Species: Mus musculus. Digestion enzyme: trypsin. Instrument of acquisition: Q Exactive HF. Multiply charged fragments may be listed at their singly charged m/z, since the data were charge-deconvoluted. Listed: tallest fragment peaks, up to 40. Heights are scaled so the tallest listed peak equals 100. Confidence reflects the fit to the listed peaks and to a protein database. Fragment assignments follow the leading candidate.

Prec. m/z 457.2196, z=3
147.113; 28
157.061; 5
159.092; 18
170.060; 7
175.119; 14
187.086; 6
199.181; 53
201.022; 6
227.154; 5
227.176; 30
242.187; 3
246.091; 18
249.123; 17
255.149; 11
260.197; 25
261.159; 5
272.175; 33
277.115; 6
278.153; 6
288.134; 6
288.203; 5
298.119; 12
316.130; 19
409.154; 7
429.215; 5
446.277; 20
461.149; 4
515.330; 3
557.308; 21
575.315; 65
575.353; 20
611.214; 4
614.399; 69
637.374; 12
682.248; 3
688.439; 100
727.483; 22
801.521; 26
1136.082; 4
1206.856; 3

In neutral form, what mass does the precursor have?
Take the m/z, subtract 1.00728, multiply what remains by 3, and you get 1368.637 Da.

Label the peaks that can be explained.
y1 +K 147.11, y2 +L 260.20, y3 +W 446.28, y4 +E 575.32, b2 +MN 246.09, b3 +Y 409.15, b5 +SD 611.21, b6 +A 682.25, y2-H2O 242.19, y4-H2O 557.31, int(IEW) 429.22, imm. W 159.09

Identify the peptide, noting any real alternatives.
{"MNYSDAIEWLK": "near certain"}

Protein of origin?
Asparagine--tRNA ligase, cytoplasmic (Nars1, Q8BP47), residues 402 to 412.

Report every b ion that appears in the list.
b2, b3, b5 and b6.

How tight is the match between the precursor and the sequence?
Error in ppm: -1.0 (calculated m/z 457.2201).

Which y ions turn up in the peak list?
y1, y2, y3 and y4.